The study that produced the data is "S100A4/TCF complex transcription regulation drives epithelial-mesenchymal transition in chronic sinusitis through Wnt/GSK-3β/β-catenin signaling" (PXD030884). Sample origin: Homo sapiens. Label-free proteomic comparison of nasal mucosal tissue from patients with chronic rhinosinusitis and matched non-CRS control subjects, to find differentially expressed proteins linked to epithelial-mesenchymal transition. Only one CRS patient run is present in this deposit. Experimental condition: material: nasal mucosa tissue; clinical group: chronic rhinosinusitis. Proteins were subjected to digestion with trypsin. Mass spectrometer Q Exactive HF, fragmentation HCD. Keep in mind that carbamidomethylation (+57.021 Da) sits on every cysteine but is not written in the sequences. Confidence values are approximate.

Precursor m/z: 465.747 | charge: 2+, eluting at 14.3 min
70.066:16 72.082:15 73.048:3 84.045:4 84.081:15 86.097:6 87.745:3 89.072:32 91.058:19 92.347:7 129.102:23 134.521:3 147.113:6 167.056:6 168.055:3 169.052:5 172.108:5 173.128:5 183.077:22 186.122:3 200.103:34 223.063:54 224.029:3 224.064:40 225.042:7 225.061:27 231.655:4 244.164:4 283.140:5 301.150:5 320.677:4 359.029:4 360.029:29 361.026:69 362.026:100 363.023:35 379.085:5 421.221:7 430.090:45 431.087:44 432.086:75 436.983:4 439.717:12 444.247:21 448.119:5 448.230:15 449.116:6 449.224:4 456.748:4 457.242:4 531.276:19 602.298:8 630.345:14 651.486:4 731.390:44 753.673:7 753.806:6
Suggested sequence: AQTVSPAEK
Posterior probability: 0.99
Modified residues: none | Chemical formula: C39H67N11O15 | Intensity explained: 26% | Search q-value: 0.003 | Neutral mass: 929.479 Da | Specificity: one end was not made by the enzyme
Ions assigned: 70.07 = imm. P, 72.08 = imm. V, 84.05 = imm. E-H2O, 84.08 = imm. K-NH3, 129.10 = y1-H2O, 147.11 = y1, 172.11 = a2, 183.08 = b2-NH3, 200.10 = b2, 283.14 = b3-H2O, 301.15 = b3, 421.22 = y8-H2O++, 444.25 = y4, 531.28 = y5, 630.35 = y6, 731.39 = y7